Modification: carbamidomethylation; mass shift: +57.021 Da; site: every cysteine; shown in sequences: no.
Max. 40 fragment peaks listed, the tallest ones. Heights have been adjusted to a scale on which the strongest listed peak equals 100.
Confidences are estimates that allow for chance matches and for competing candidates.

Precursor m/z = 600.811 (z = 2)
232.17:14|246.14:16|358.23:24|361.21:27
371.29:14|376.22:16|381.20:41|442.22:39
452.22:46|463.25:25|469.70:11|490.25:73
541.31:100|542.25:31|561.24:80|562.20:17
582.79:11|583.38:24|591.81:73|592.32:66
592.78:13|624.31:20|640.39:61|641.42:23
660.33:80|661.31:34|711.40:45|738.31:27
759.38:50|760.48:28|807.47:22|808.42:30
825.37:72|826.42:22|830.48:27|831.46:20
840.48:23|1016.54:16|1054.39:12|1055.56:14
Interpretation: ALDAAVVAEDAR
Match probability: 99%
Bonds covered: 8 of 11
Source protein: Ubiquinol-cytochrome c chaperone domain-containing protein (AB1Y20_019684, A0AB34JV34)
Location: 220-231
Taxon: Prymnesium parvum
Observed mass: 1199.607 Da
Interpreted peaks:
ion	m/z
y2	246.14
y3	361.21
b4	371.29
b5	442.22
y4	490.25
b6	541.31
b6 iso1	542.25
y5	561.24
y5 iso1	562.20
p-H2O(2+)	591.81
b7	640.39
b7 iso1	641.42
y6	660.33
y6 iso1	661.31
b8	711.40
y7	759.38
y7 iso1	760.48
y8	830.48
b9	840.48
y10	1016.54

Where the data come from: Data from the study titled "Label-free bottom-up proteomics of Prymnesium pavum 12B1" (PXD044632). Species sampled: Prymnesium parvum. Sample details: strain: 12B1; material: lyophilized cell pellet; extract: tryptic peptides (urea/SDS lysate). Digestion was done with trypsin. MS instrument: Orbitrap Fusion | fragmentation: CID. Fragment masses are of low resolution, good to about 0.5 m/z.